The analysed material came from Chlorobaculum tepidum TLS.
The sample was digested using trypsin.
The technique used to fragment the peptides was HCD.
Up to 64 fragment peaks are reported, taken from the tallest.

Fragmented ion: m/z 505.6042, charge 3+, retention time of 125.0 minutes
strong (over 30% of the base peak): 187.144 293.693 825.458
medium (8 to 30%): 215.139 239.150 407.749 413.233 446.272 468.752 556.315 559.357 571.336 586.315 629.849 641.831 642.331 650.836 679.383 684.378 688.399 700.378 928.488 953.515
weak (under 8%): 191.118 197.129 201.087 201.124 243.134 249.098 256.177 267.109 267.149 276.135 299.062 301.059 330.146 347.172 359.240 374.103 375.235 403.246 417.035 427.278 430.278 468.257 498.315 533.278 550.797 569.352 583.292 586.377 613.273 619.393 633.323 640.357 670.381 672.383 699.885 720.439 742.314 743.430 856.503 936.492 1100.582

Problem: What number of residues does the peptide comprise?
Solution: The peptide is 13 residues long.

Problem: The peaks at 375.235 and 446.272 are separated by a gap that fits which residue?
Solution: Difference 71.037, in line with alanine (A) (residue mass 71.037).

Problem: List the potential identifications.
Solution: TIEAFQHELASIR, almost certain, 99%

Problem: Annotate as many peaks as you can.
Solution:
  187.14 a(2)
  197.13 b(2)-H2O
  201.09 internal EA
  201.12 internal SI
  215.14 b(2)
  243.13 internal IE
  249.10 internal HE-H2O
  267.11 internal HE
  276.14 internal FQ
  347.17 internal AFQ
  375.24 y(3)
  413.23 y(7)(2+)
  446.27 y(4)
  468.26 y(8)-H2O(2+)
  468.75 y(8)-NH3(2+)
  550.80 y(9)(2+)
  559.36 y(5)
  586.32 y(10)(2+)
  641.83 y(11)-H2O(2+)
  642.33 y(11)-H2O(2+) isotope
  650.84 y(11)(2+)
  688.40 y(6)
  825.46 y(7)
  936.49 y(8)-NH3
  953.52 y(8)
  1100.58 y(9)
Another precursor seems to contribute: VRFPAELDAAIRR [z=3] - b(2) 256.18, b(3) 403.25, b(5) 571.34, y(5) 586.38, b(6) 700.38, b(8) 928.49